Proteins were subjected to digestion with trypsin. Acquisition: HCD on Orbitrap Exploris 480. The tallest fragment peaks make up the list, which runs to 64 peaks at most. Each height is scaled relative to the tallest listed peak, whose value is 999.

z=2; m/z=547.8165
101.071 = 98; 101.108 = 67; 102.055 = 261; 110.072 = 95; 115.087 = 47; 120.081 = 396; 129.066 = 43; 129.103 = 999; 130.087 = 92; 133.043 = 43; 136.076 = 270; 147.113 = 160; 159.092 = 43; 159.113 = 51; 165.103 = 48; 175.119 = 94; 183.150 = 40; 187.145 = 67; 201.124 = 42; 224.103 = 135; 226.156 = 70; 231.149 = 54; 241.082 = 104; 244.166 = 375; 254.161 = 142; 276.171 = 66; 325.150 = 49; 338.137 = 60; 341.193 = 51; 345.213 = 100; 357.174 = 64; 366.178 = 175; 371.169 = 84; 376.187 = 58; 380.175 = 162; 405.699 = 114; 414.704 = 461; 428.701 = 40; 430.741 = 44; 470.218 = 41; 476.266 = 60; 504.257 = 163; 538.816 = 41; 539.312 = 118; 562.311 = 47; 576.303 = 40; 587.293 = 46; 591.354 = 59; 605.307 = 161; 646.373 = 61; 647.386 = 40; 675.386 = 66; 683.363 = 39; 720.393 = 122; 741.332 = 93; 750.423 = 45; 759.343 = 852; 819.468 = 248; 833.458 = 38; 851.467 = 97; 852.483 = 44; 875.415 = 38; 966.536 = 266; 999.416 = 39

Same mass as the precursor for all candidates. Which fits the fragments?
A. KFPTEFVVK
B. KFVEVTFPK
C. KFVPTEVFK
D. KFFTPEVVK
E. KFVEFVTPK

It is E, KFVEFVTPK. Per candidate, the matched b and y ions number 4 for A, 8 for B, 5 for C, 4 for D and 10 for E.

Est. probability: 0.99
What each peak is: 101.108 = a1+; 102.055 = imm(E); 120.081 = imm(F); 129.103 = y1-H2O+; 130.087 = y1-NH3+; 147.113 = y1+; 226.156 = y2-H2O+; 244.166 = y2+; 276.171 = b2+; 345.213 = y3+; 376.187 = internal FVE; 538.816 = precursor-H2O++; 539.312 = precursor-NH3++; 591.354 = y5+; 720.393 = y6+; 750.423 = b6+; 819.468 = y7+; 833.458 = b7-H2O+; 851.467 = b7+; 966.536 = y8+